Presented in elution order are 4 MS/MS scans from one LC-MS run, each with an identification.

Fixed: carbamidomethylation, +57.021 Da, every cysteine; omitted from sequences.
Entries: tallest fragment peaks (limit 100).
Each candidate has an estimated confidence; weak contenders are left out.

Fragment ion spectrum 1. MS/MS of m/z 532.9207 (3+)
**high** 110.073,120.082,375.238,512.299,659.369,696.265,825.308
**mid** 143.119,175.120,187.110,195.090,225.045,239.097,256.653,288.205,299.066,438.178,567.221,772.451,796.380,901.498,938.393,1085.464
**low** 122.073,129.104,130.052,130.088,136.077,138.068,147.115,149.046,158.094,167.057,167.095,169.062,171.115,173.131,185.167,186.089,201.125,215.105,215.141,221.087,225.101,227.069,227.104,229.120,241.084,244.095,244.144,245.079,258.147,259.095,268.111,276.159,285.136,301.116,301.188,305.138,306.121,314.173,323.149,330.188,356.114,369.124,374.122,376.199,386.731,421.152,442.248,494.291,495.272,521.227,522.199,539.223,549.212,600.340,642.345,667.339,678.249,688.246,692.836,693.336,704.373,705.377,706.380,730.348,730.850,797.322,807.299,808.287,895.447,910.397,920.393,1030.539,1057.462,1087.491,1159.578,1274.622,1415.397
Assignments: 175.120 -> y1 +R | 288.205 -> y2 +I | 375.238 -> y3 +S | 512.299 -> y4 +H | 256.653 -> y4^2+ | 659.369 -> y5 +F | 330.188 -> y5^2+ | 772.451 -> y6 +L | 386.731 -> y6^2+ | 901.498 -> y7 +E | 1030.539 -> y8 +E | 1159.578 -> y9 +E | 1274.622 -> y10 +D | 730.348 -> y12^2+ +GQ | 195.090 -> b2 +HG | 323.149 -> b3 +Q | 438.178 -> b4 +D | 567.221 -> b5 +E | 696.265 -> b6 +E | 825.308 -> b7 +E | 938.393 -> b8 +L | 1085.464 -> b9 +F | 158.094 -> y1-NH3 | 494.291 -> y4-H2O | 495.272 -> y4-NH3 | 642.345 -> y5-NH3 | 442.248 -> y7-H2O^2+ | 692.836 -> y11-H2O^2+ | 305.138 -> b3-H2O | 306.121 -> b3-NH3 | 421.152 -> b4-NH3 | 549.212 -> b5-H2O | 678.249 -> b6-H2O | 807.299 -> b7-H2O | 808.287 -> b7-NH3 | 167.095 -> a2 | 539.223 -> a5 | 910.397 -> a8 | 1057.462 -> a9 | 173.131 -> int(SI-CO) | 186.089 -> int(GQ) | 201.125 -> int(SI) | 225.101 -> int(HS) | 227.069 -> int(DE-H2O) | 241.084 -> int(EE-H2O) | 244.095 -> int(QD) | 245.079 -> int(DE) | 259.095 -> int(EE) | 285.136 -> int(FH) | 301.116 -> int(GQD) | 356.114 -> int(DEE-H2O) | 374.122 -> int(DEE) | 110.073 -> imm H | 120.082 -> imm F | 693.336 -> y11-H2O^2+ M+1
Putative IDs:
  HGQDEEELFHSIR	0.99
Modified residues: none; Molecular formula: C68H101N21O24; Calculated monoisotopic mass: 1595.7328 Da; Cleavages seen: 12 of 12

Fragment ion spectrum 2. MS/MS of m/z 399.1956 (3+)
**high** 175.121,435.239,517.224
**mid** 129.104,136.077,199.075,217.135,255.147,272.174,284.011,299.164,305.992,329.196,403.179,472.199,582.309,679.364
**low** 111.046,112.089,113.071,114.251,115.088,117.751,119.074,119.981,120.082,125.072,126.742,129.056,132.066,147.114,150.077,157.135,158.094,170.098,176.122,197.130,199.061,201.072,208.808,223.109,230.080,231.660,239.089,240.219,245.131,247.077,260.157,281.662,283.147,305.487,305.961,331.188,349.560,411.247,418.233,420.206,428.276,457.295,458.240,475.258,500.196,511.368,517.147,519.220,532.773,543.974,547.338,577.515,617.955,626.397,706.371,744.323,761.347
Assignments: 175.121 -> y1 +R | 272.174 -> y2 +P | 435.239 -> y3 +Y | 582.309 -> y4 +F | 679.364 -> y5 +P | 403.179 -> b3 +RMD | 517.224 -> b4 +N | 761.347 -> b6 +PF | 158.094 -> y1-NH3 | 255.147 -> y2-NH3 | 283.147 -> y4-NH3^2+ | 500.196 -> b4-NH3 | 744.323 -> b6-NH3 | 260.157 -> a2 | 217.135 -> int(PF-CO) | 230.080 -> int(DN) | 245.131 -> int(PF) | 247.077 -> int(MD) | 112.089 -> imm R-NH3 | 120.082 -> imm F | 136.077 -> imm Y | 176.122 -> y1 M+1
Putative IDs:
  RMDNPFYPR	0.99
Modified residues: none; Molecular formula: C53H78N16O14S; Calculated monoisotopic mass: 1194.5604 Da; Cleavages seen: 6 of 8

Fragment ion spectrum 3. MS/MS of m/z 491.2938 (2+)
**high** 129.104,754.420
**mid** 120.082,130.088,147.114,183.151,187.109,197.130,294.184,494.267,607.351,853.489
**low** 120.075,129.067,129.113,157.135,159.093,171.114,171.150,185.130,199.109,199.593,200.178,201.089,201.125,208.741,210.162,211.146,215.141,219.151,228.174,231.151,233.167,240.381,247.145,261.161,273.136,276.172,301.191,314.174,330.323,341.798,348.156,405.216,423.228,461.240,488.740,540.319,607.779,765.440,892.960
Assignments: 147.114 -> y1 +K | 294.184 -> y2 +F | 423.228 -> y3 +E | 494.267 -> y4 +A | 607.351 -> y5 +L | 754.420 -> y6 +F | 853.489 -> y7 +V | 228.174 -> b2 +KV | 129.104 -> y1-H2O | 130.088 -> y1-NH3 | 276.172 -> y2-H2O | 405.216 -> y3-H2O | 210.162 -> b2-H2O | 211.146 -> b2-NH3 | 200.178 -> a2 | 157.135 -> int(LA-CO) | 185.130 -> int(LA) | 201.089 -> int(AE) | 219.151 -> int(VF-CO) | 233.167 -> int(FL-CO) | 247.145 -> int(VF) | 261.161 -> int(FL) | 314.174 -> int(LAE) | 348.156 -> int(AEF) | 461.240 -> int(FLAE) | 120.082 -> imm F
Putative IDs:
  KVFLAEFK	0.99
Modified residues: none; Molecular formula: C49H76N10O11; Calculated monoisotopic mass: 980.5695 Da; Cleavages seen: 7 of 7

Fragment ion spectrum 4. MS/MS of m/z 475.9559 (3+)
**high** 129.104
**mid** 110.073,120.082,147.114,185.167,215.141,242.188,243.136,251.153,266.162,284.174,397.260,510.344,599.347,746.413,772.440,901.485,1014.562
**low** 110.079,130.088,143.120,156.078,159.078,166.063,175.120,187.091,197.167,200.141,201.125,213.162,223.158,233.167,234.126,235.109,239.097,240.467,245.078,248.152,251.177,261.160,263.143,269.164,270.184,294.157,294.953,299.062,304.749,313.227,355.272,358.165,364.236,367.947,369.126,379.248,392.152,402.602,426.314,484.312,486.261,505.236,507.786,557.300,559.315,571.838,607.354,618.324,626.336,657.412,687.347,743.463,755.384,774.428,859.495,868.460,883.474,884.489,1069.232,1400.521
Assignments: 147.114 -> y1 +K | 284.174 -> y2 +H | 397.260 -> y3 +L | 510.344 -> y4 +I | 657.412 -> y5 +F | 772.440 -> y6 +D | 901.485 -> y7 +E | 1014.562 -> y8 +I | 507.786 -> y8^2+ | 129.104 -> y1-H2O | 130.088 -> y1-NH3 | 266.162 -> y2-H2O | 379.248 -> y3-H2O | 883.474 -> y7-H2O | 143.120 -> a1 | 355.272 -> int(LKI) | 358.165 -> int(IED) | 364.236 -> int(ILH) | 486.261 -> int(KIED) | 505.236 -> int(IEDF) | 110.073 -> imm H | 120.082 -> imm F
Putative IDs:
  [Acetyl]-KLKIEDFILHK	0.90
  K[Acetyl]LKIEDFILHK	0.05
The peaks do not settle the modification site.
Modified residues: acetylation on the N-terminus; Molecular formula: C68H112N16O17; Calculated monoisotopic mass: 1424.8391 Da; Cleavages seen: 8 of 10

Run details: The sample originates from Homo sapiens. Fragmentation method: HCD.